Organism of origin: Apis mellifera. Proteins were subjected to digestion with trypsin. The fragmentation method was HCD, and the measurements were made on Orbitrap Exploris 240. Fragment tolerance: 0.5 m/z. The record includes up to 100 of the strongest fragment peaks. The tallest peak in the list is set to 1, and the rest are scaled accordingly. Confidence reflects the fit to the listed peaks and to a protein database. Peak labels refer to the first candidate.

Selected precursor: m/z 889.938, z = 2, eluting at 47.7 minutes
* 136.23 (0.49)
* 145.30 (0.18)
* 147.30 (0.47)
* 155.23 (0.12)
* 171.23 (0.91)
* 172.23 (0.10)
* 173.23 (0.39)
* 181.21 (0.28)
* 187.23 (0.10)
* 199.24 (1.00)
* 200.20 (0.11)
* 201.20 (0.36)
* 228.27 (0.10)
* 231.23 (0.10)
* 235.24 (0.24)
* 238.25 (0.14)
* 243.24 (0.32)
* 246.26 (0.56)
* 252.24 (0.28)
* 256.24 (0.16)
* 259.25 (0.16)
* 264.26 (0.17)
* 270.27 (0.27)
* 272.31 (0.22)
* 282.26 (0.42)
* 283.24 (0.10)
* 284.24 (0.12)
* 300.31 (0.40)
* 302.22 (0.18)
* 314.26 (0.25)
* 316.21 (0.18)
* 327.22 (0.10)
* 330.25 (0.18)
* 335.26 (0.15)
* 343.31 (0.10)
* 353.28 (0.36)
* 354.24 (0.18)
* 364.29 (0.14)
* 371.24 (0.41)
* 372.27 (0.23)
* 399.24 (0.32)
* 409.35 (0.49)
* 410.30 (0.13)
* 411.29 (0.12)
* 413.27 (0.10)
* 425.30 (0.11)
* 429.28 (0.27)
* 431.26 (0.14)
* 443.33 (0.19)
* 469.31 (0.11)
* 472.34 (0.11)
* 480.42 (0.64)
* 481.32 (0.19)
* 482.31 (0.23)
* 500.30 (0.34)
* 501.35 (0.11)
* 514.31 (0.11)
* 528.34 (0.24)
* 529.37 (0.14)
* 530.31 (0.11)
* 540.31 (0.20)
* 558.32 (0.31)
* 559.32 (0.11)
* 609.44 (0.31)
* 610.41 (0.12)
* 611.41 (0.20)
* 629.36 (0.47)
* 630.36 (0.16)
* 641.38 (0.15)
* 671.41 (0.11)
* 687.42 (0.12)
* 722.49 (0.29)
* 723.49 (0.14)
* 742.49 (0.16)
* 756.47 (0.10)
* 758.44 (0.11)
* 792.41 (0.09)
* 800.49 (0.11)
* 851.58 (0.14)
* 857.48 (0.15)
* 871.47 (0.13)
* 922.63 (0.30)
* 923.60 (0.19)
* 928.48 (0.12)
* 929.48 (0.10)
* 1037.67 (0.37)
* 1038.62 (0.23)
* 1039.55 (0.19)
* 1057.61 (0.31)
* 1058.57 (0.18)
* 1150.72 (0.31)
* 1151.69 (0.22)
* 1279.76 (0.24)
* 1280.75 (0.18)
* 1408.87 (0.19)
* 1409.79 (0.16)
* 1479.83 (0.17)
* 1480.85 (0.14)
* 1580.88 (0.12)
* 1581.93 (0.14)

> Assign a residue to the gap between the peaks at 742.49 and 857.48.
The separation is 114.99, consistent with aspartate (D) at residue mass 115.03.

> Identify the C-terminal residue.
Lysine (K)

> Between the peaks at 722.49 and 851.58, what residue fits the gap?
The gap amounts to 129.09; the matching residue is glutamate (E) at residue mass 129.04.

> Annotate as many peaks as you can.
y1 +K = 147.30; y2 +V = 246.26; y3 +Y = 409.35; y4 +A = 480.42; y5 +E = 609.44; y6 +L = 722.49; y7 +E = 851.58; y8 +A = 922.63; y9 +D = 1037.67; y10 +L = 1150.72; y11 +E = 1279.76; y12 +E = 1408.87; y13 +A = 1479.83; y14 +T = 1580.88; b2 +TP = 199.24; b3 +T = 300.31; b4 +A = 371.24; b5 +E = 500.30; b6 +E = 629.36; b7 +L = 742.49; b8 +D = 857.48; b9 +A = 928.48; b10 +E = 1057.61; y2-18 = 228.27; b2-18 = 181.21; b3-18 = 282.26; b4-18 = 353.28; b5-18 = 482.31; b6-18 = 611.41; a2 = 171.23; a3 = 272.31; a4 = 343.31; a5 = 472.34; immonium Y = 136.23; y3 isotope = 410.30; y4 isotope = 481.32; b5 isotope = 501.35; y5 isotope = 610.41; b6 isotope = 630.36; y6 isotope = 723.49; y8 isotope = 923.60; y9 isotope = 1038.62; b10 isotope = 1058.57; y10 isotope = 1151.69; y11 isotope = 1280.75; y12 isotope = 1409.79; y13 isotope = 1480.85; y14 isotope = 1581.93

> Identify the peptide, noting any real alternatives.
TPTAEELDAELEAYVK
Match probability: 0.99
Other possibilities: none close

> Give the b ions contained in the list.
b2, b3, b4, b5, b6, b7, b8, b9 and b10.

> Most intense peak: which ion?
You are looking at b2 at m/z 199.24, which corresponds to the first 2 residues (TP), charge 1+.

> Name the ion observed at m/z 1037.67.
You are looking at y9 at m/z 1037.67, which corresponds to the last 9 residues (DAELEAYVK), charge 1+.

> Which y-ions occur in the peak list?
y1, y2, y3, y4, y5, y6, y7, y8, y9, y10, y11, y12, y13 and y14.